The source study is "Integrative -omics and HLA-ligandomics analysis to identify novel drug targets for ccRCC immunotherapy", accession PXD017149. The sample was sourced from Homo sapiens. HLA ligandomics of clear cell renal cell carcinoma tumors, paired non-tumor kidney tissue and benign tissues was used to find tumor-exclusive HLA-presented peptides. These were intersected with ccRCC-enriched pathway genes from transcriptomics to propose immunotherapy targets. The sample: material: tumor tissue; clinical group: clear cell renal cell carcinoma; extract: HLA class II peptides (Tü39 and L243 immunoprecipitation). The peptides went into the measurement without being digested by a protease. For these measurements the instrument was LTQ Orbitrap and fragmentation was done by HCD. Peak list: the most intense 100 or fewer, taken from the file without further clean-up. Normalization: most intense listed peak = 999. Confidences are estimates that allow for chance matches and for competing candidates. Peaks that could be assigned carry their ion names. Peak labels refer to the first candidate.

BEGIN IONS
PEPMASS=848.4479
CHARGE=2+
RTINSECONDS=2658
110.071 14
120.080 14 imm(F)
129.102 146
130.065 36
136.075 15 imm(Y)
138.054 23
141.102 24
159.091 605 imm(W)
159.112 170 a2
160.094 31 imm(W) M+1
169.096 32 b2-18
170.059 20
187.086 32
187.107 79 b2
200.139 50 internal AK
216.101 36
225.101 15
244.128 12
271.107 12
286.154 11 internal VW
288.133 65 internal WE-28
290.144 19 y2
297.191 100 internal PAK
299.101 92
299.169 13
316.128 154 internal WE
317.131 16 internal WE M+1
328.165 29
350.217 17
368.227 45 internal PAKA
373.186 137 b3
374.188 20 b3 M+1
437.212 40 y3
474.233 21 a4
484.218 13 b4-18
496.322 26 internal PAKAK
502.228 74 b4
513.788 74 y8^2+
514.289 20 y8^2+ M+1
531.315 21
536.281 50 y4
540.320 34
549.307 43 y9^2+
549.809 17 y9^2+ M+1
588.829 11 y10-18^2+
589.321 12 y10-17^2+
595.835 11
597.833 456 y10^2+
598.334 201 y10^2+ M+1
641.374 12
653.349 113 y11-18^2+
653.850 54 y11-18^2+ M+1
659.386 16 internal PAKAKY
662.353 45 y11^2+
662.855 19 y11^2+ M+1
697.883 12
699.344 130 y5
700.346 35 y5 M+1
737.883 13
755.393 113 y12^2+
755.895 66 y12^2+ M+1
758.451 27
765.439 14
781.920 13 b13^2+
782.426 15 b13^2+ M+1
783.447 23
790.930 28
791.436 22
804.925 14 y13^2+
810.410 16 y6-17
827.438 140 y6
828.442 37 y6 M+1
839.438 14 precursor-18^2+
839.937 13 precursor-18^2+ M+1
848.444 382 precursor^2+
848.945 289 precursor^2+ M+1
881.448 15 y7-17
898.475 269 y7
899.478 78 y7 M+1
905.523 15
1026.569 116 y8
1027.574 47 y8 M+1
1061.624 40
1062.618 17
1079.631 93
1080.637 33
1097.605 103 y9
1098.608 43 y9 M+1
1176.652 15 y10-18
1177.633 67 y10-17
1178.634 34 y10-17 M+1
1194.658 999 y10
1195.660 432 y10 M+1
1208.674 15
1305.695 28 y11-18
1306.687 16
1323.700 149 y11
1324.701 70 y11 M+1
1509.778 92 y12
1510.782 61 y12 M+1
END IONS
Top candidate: SVWEPAKAKYVFRD (0.99)
Formula: C80H118N20O21; Precursor mass error: +1.9 ppm; Matched intensity: 87%; Backbone bonds with an ion: 13 of 13; Protein match: Complement C1s subcomponent (C1S, P09871); Neutral mass: 1694.881 Da; Residues whose order the peaks leave open: none